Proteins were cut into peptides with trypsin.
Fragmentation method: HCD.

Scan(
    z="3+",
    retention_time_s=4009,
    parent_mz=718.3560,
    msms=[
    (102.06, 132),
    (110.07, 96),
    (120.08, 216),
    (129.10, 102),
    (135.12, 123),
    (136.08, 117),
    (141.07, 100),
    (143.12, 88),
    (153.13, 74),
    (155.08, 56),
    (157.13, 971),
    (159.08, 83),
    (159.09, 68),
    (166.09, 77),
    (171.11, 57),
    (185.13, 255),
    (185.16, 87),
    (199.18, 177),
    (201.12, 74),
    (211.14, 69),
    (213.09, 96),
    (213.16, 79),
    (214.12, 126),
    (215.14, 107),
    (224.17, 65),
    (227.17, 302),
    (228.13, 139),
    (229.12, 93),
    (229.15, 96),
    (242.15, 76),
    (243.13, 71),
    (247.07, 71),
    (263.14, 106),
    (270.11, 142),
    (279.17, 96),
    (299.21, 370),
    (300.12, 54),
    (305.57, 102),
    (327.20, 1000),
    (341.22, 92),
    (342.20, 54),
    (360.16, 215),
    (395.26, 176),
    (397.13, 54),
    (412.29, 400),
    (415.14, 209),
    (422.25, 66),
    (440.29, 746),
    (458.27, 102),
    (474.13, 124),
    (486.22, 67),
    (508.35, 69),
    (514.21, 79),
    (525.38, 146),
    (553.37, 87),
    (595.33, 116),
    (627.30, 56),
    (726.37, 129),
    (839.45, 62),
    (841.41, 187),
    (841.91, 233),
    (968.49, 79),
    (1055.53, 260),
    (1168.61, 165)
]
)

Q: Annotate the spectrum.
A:
m/z 153.13: y1 +K(+6.02)
m/z 224.17: y2 +A
m/z 458.27: y4 +SF
m/z 595.33: y5 +H
m/z 726.37: y6 +M
m/z 839.45: y7 +I
m/z 968.49: y8 +E
m/z 1055.53: y9 +S
m/z 1168.61: y10 +L
m/z 841.41: y15^2
m/z 185.13: b2 +AI
m/z 242.15: b3 +G
m/z 135.12: y1-H2O
m/z 157.13: a2
m/z 300.12: PDS internal
m/z 415.14: PDSD internal
m/z 514.21: PDSDV internal
m/z 627.30: PDSDVL internal
m/z 102.06: E immonium
m/z 110.07: H immonium
m/z 120.08: F immonium
m/z 841.91: y15^2+i

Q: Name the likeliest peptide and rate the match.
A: AIGTEPDSDVLSEIMHSFAK(+6.02)
Chance of being right: 99%
Competing matches: -